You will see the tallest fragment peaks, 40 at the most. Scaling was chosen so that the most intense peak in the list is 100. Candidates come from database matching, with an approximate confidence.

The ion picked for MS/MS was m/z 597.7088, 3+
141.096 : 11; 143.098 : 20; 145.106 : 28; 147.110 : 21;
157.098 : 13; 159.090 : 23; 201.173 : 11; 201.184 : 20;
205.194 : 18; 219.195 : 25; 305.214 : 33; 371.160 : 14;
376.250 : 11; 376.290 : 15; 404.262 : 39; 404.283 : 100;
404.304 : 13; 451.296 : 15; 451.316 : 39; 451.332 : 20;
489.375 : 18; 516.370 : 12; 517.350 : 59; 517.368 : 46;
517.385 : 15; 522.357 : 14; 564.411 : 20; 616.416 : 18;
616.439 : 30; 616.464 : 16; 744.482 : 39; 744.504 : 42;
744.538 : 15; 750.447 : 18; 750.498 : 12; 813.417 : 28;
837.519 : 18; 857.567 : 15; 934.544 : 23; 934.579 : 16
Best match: [+304.2054]-VIVQLPSGELK[+304.2054]
Confidence: 0.99
Close rivals: none
Calculated monoisotopic mass: 1790.1127 Da
Precursor mass error: -4.5 ppm
Explained intensity: 44%
Bond coverage: 9 of 10
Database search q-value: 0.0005
Protein: Large ribosomal subunit protein uL2 (rpl2p, A0A097QTF8)
Residues: 139-149
Measured neutral mass: 1790.105 Da
Marked peaks:
- y1, 451.32
- y2, 564.41
- y4, 750.45
- y5, 837.52
- y6, 934.54
- b1, 404.28
- b2, 517.37
- b3, 616.44
- b4, 744.48
- b5, 857.57
- a1, 376.29
- a2, 489.38
- int PSGE, 371.16
- whole tag, 305.21

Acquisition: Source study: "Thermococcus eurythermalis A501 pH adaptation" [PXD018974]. Source organism: Thermococcus eurythermalis. The proteome of the piezophilic hyperthermophilic archaeon Thermococcus eurythermalis A501 was profiled to study cross-stress adaptation. This dataset covers pH adaptation: cells grown at low pH (pH 4) or high pH (pH 9), compared with optimal conditions (85°C, pH 7, 2.3% NaCl), with four replicate cultures per condition quantified by 8-plex iTRAQ. The sample: strain: A501; material: cells; medium: Thermococcales rich medium; time: mid-exponential phase; mixed conditions: pH 4, pH 7 (control), pH 9; genome: CP008887-CP008888. The digesting enzyme was trypsin. Data acquired on TripleTOF 5600.